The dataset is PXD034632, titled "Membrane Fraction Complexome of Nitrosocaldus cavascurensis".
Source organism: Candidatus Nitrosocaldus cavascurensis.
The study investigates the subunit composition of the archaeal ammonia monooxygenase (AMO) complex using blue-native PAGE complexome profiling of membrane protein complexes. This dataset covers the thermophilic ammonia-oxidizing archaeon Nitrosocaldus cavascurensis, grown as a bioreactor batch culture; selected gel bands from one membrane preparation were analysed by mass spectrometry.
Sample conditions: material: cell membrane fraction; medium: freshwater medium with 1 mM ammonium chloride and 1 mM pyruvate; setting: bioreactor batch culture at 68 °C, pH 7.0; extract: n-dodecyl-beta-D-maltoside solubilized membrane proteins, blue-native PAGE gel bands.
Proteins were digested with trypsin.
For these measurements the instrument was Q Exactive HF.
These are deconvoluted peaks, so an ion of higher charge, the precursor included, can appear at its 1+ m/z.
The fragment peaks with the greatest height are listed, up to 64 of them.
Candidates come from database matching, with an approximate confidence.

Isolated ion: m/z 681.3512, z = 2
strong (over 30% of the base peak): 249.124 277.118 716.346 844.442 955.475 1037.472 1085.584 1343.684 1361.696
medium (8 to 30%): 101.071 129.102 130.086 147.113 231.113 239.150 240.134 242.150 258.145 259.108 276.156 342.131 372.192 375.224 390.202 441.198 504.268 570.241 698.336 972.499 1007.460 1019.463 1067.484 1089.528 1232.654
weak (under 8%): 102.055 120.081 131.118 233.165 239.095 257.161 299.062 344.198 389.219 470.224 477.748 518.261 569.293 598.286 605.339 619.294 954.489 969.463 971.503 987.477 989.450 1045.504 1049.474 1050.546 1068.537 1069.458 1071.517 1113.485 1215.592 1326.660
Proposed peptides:
#1 EFIQKPDEVEK, probability 0.99
Modifications: none | Theoretical neutral mass: 1360.6874 Da | Intensity explained: 72% | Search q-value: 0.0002 | Source protein: succinate dehydrogenase (sdhB, A0A2K5APY3) | Neutral mass: 1360.688 Da
Peak assignments: {"y1": 147.113, "y2": 276.156, "y3": 375.224, "y4": 504.268, "y5": 619.294, "y6": 716.346, "y7": 844.442, "y8": 972.499, "y9": 1085.584, "y10": 1232.654, "b2": 277.118, "b3": 390.202, "b4": 518.261, "b8": 987.477, "b10": 1215.592, "y1-H2O": 129.102, "y1-NH3": 130.086, "y2-H2O": 258.145, "y6-H2O": 698.336, "y8-H2O": 954.489, "y8-NH3": 955.475, "y8-H2O^2": 477.748, "b2-H2O": 259.108, "b3-H2O": 372.192, "b8-H2O": 969.463, "b9-H2O": 1068.537, "a1": 102.055, "a2": 249.124, "precursor": 1361.696, "int. IQ": 242.150, "int. QK": 257.161, "int. PDE": 342.131, "int. FIQ": 389.219, "int. PDEV": 441.198, "int. KPDE": 470.224, "int. PDEVE": 570.241, "Q immonium": 101.071, "F immonium": 120.081}